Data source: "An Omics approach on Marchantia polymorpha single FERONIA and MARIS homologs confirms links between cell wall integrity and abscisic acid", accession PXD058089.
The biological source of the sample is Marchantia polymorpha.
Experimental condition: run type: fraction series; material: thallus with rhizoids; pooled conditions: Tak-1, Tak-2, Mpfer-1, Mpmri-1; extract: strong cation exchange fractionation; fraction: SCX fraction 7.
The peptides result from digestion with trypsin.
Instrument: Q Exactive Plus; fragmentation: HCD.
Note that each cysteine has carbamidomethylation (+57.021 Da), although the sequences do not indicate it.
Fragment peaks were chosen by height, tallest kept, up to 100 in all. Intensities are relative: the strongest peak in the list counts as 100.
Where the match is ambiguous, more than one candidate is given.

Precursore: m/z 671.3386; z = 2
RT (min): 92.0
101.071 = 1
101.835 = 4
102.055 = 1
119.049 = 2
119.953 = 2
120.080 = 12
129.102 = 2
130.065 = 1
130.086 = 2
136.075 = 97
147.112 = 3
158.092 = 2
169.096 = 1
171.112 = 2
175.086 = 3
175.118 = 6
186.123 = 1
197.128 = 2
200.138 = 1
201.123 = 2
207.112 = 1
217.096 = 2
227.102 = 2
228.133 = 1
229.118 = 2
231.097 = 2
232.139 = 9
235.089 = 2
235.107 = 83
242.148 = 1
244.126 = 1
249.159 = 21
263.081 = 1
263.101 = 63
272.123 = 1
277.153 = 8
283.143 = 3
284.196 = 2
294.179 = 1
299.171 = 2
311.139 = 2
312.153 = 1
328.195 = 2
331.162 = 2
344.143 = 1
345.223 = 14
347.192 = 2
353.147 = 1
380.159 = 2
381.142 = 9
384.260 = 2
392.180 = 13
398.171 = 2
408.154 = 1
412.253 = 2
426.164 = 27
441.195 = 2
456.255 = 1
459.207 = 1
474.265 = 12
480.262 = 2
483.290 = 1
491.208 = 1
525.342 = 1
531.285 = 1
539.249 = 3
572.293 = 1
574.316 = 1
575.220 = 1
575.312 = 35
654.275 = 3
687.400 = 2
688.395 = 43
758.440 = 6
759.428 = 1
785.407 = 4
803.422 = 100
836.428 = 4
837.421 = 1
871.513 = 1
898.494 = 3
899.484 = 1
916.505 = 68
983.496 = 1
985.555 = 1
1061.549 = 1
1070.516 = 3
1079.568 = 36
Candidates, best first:
  DFYLDLTELGR: 99%
Formula: C61H92N14O20
Error: +1.1 ppm
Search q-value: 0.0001
Order taken from the database: D1-F2
Labelled peaks:
102.055 → immonium E
120.080 → immonium F
136.075 → immonium Y
158.092 → y(1)-NH3
175.118 → y(1)
201.123 → internal LD-CO
229.118 → internal LD
231.097 → internal TE
232.139 → y(2)
235.107 → a(2)
249.159 → internal YL-CO
263.101 → b(2)
277.153 → internal YL
283.143 → internal FY-CO
311.139 → internal FY
328.195 → y(3)-NH3
345.223 → y(3)
392.180 → internal YLD
398.171 → a(3)
408.154 → b(3)-H2O
426.164 → b(3)
456.255 → y(4)-H2O
459.207 → internal DLTE
474.265 → y(4)
531.285 → y(9)-H2O^2+
539.249 → b(4)
575.312 → y(5)
654.275 → b(5)
688.395 → y(6)
785.407 → y(7)-H2O
803.422 → y(7)
898.494 → y(8)-H2O
899.484 → y(8)-NH3
916.505 → y(8)
1061.549 → y(9)-H2O
1079.568 → y(9)
Further peaks fit a co-eluting peptide: IGLAGLAVM(+15.99)GQNLALNIAEK (3+, m/z 671.38): y(1) 147.112, b(2) 171.112, b(3) 284.196, y(3) 347.192, b(5) 412.253, y(5) 574.316, y(6) 687.400, y(7) 758.440